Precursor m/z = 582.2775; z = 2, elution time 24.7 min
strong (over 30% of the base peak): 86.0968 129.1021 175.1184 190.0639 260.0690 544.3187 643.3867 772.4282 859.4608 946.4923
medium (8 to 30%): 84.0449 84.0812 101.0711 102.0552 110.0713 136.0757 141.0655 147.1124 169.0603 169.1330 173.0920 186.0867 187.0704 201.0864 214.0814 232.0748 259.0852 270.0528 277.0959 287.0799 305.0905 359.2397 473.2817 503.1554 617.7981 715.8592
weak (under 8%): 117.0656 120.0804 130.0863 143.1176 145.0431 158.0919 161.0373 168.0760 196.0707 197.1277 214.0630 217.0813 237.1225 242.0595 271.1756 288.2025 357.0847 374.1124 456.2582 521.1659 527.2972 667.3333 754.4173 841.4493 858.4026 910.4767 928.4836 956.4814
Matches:
  (+57.02)-C(+57.02)SSEVANAIR - 75%
Observed mass: 1162.540 Da
Fragment annotation: {"imm(E-18)": 84.0449, "imm(L/I)": 86.0968, "imm(E)": 102.0552, "y1-17": 158.0919, "y1": 175.1184, "internal AN": 186.0867, "a1": 190.0639, "internal SE": 217.0813, "y2-17": 271.1756, "a2": 277.0959, "b2-18": 287.0799, "y2": 288.2025, "b2": 305.0905, "y3": 359.2397, "b3-18": 374.1124, "y4-17": 456.2582, "y4": 473.2817, "b4-18": 503.1554, "b4": 521.1659, "y5-17": 527.2972, "y5": 544.3187, "y6": 643.3867, "y7-18": 754.4173, "y7": 772.4282, "y8-18": 841.4493, "y8": 859.4608, "y9-18": 928.4836, "y9": 946.4923}

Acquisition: Organism(s): Phaeodactylum tricornutum. Sample details: material: cells. For digestion, trypsin was used. MS used: Q Exactive Plus.